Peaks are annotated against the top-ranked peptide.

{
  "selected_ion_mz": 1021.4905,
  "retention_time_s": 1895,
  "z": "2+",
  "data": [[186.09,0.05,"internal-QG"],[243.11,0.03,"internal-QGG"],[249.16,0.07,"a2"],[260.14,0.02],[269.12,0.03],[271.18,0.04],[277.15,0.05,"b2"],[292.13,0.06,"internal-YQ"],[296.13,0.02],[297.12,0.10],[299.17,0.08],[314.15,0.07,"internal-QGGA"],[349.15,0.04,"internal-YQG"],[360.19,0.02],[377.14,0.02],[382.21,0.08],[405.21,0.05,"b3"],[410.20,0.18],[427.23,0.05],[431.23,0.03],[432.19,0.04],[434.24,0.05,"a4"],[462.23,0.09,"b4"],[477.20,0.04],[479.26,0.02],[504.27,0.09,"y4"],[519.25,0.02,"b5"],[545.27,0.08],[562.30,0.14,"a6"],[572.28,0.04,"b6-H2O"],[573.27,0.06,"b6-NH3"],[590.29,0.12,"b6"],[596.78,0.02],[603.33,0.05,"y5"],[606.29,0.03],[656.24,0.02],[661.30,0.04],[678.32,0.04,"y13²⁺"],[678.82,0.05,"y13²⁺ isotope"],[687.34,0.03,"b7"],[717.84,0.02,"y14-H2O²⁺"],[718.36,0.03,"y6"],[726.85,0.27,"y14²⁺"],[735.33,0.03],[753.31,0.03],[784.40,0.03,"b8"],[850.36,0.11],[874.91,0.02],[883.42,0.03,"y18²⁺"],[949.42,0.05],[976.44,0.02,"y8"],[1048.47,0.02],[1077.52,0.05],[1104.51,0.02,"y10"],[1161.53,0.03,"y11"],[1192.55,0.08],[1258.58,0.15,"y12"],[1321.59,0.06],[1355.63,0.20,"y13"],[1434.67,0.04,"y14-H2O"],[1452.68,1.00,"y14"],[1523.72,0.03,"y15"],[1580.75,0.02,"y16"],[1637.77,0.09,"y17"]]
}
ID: LYQGGAPPPGGAEEDVKDEL [0.99]
Modified residues: none
Molecular formula: C89H136N22O33
Monoisotopic mass: 2040.9640 Da
Precursor mass error: +1.2 ppm
Intensity explained: 69%
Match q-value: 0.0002
Precursor neutral mass: 2040.966 Da
Order taken from the database: L1-Y2, G11-A12, K17-L20

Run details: Sample conditions: material: salivary glands (mature females); extract: soluble protein, trypsin digest. Proteolysis was carried out with trypsin. Instrument = Q Exactive Plus.